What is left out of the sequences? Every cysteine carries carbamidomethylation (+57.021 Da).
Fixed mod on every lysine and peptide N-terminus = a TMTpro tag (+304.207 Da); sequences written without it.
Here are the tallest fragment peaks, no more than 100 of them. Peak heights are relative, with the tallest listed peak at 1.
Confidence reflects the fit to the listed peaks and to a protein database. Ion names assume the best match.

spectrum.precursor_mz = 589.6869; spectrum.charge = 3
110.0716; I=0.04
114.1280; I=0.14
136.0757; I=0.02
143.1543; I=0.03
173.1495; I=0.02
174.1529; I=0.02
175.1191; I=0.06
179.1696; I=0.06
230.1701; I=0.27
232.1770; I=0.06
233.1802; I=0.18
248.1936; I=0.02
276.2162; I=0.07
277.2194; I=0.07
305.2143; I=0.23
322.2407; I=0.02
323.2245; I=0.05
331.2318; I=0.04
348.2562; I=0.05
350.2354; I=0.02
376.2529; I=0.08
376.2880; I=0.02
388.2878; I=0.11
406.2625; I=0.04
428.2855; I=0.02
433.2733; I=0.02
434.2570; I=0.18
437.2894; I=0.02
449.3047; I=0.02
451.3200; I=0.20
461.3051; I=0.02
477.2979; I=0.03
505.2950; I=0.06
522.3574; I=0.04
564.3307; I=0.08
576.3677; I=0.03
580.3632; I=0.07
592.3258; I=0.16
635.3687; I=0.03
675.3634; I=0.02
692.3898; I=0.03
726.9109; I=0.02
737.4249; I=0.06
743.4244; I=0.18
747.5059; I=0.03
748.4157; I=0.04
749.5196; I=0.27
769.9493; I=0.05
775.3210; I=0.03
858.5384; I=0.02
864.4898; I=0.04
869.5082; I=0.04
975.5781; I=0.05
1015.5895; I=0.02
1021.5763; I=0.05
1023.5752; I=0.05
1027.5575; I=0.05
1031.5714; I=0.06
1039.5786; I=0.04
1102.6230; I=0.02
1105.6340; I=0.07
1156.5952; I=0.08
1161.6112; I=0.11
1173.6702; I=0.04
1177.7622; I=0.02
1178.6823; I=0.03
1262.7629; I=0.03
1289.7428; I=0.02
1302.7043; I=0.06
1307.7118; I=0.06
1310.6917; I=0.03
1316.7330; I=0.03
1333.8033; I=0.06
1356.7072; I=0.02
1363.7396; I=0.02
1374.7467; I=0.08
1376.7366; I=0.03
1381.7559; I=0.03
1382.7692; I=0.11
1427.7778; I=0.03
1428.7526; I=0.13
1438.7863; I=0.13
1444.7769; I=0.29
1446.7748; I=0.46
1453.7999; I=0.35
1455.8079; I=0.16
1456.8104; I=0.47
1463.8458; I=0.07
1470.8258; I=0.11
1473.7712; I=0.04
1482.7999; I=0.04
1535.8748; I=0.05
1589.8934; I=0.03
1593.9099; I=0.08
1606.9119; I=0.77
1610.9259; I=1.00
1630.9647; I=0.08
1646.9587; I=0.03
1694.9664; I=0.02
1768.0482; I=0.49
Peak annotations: 305.2143 tag ion, 451.3200 y1, 743.4244 y3, 434.2570 b1, 592.3258 b3, 564.3307 a3, 580.3632 y2, 1333.8033 y6, 505.2950 b2, 406.2625 a1, 1262.7629 y5, 1316.7330 b6, 477.2979 a2, 136.0757 Y immonium
Peptide: EASKYEK (fairly high, 90%)
Elemental formula: C61[13C]21H134N12[15N]6O23
Theoretical neutral mass: 1766.0396 Da
Mass error: -0.4 ppm
Intensity explained: 14%
Bond coverage: 6 of 6
Protein match: Sarcolemmal membrane-associated protein (SLMAP, A0A9F2QB94)
Organism: Python bivittatus
Residues whose order the peaks leave open: none

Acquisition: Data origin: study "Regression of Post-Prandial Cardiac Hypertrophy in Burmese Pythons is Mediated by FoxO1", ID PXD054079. Derived from Python bivittatus. Sample details: material: heart ventricle tissue; mixed: pooled feeding timepoints (TMT multiplex). Digest: trypsin. The spectra were recorded on Q Exactive HF-X. The software merged each recognised isotope cluster into one peak at charge 1.